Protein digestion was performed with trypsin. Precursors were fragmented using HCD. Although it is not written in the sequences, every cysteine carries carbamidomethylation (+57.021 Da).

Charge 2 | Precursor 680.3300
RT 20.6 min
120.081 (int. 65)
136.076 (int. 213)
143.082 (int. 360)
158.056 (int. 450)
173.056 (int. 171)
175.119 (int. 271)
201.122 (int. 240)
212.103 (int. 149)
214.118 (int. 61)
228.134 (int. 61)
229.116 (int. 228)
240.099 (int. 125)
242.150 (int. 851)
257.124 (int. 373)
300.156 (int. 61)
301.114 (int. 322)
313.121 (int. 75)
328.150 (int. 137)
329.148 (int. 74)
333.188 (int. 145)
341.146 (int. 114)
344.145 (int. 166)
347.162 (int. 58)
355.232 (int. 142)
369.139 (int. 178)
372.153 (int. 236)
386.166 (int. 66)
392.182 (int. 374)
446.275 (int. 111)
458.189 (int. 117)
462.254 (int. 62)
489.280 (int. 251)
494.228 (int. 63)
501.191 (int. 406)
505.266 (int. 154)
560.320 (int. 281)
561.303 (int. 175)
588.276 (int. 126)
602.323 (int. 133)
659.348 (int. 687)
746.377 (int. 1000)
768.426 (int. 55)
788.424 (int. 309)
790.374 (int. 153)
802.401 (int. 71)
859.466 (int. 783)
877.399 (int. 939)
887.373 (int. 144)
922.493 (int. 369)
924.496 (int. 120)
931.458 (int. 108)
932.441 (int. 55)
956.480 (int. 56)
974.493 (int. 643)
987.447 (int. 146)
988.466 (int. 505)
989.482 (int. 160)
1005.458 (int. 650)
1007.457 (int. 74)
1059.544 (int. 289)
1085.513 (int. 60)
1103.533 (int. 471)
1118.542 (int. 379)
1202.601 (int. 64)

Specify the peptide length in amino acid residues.
Peptide length = 12 residues.

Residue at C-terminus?
Arginine, written R.

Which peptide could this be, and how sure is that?
#1 [+43.0058]-NVEDLSGGELQR 0.99

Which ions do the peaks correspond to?
ion	m/z
y1	175.119
y5	602.323
y6	659.348
y7	746.377
y8	859.466
y9	974.493
y10	1103.533
y11	1202.601
b1	158.056
b2	257.124
b3	386.166
b4	501.191
y9-H2O	956.480
y10-H2O	1085.513
b2-NH3	240.099
b3-NH3	369.139
GEL internal	300.156
VED internal	344.145

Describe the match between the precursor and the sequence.
Theory gives m/z 680.3286; the error is then +2.1 ppm.

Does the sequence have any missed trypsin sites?
No site was missed.

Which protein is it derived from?
ATP-binding cassette sub-family E member 1 (ABCE1, P61221), residues 213 to 224.